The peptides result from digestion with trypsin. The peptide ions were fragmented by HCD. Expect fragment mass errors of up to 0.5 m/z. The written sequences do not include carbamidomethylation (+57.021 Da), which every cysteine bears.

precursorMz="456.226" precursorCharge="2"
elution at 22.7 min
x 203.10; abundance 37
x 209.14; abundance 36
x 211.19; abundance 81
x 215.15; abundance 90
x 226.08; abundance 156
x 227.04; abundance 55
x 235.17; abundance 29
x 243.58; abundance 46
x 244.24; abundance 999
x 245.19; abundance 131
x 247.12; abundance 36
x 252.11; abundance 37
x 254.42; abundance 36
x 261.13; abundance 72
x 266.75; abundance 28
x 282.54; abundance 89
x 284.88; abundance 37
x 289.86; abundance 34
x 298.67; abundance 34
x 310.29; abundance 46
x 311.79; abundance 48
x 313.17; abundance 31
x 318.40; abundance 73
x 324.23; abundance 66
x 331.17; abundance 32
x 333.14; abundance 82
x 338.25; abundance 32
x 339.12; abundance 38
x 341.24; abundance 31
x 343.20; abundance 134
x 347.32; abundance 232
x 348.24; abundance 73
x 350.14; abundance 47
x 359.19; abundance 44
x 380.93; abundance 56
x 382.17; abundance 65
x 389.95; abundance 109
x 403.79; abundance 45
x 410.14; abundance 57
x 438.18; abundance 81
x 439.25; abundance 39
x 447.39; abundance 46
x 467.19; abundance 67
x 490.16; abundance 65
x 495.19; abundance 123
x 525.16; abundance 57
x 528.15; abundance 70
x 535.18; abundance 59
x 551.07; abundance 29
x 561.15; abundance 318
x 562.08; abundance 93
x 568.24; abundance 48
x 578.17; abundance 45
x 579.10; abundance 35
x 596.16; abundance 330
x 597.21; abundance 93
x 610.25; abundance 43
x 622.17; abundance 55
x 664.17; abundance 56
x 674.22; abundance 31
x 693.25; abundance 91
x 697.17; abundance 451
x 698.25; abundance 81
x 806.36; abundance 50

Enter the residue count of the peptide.
It has 8 residues.

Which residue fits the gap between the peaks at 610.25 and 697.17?
Peak-to-peak difference 86.92; matches serine (S), residue mass 87.03.

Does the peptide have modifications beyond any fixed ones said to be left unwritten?
Nope.

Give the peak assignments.
261.13 (y2+ +NK), 495.19 (y4+ +FS), 610.25 (y5+ +D), 697.17 (y6+ +S), 215.15 (b2+ +TL), 331.17 (y3-NH3+), 698.25 (y6+ 13C)

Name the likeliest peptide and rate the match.
1. TLSDFSNK - 98%

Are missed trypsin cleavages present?
No missed cleavages.

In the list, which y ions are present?
y2, y4, y5 and y6.

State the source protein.
Plipastatin synthase subunit A (ppsA, P39845), residues 2537 to 2544.

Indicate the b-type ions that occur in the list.
b2.